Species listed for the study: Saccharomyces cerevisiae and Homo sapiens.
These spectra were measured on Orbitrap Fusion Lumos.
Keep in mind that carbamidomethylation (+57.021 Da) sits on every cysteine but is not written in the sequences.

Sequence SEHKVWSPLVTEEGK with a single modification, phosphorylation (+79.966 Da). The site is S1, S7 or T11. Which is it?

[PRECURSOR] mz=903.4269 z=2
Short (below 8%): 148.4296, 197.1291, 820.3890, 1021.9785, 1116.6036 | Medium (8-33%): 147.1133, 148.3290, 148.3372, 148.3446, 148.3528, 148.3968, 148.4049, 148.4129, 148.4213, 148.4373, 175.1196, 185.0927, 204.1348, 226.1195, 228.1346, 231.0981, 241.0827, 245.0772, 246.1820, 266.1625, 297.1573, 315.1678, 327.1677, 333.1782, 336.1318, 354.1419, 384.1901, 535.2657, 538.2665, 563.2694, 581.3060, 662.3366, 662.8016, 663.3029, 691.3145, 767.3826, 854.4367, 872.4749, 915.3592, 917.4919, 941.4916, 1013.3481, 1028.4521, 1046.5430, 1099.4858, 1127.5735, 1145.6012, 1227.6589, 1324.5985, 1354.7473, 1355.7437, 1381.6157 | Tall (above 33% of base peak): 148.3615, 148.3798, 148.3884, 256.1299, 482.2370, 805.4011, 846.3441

y5 at 563.2694, y6 at 662.3366 and y8 at 872.4749 can be matched with the modification on S7, but not with it on T11. Modification at S7 explains b3 at 354.1419, b4 at 482.2370 and b5 at 581.3060; modification at S1 does not. The modified site is S7, giving SEHKVWS(+79.97)PLVTEEGK.

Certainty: 0.99
What each peak is:
482.24 → b4
581.31 → b5
1127.57 → y10-H3PO4
872.47 → y8
854.44 → prec-H3PO4²⁺
354.14 → b3
563.27 → y5
204.13 → y2
147.11 → y1
941.49 → y9-H3PO4
662.34 → y6
1355.74 → y12-H3PO4 iso1
333.18 → y3
1046.54 → b9-H3PO4
1354.75 → y12-H3PO4
336.13 → b3-H2O
315.17 → y3-H2O
767.38 → b6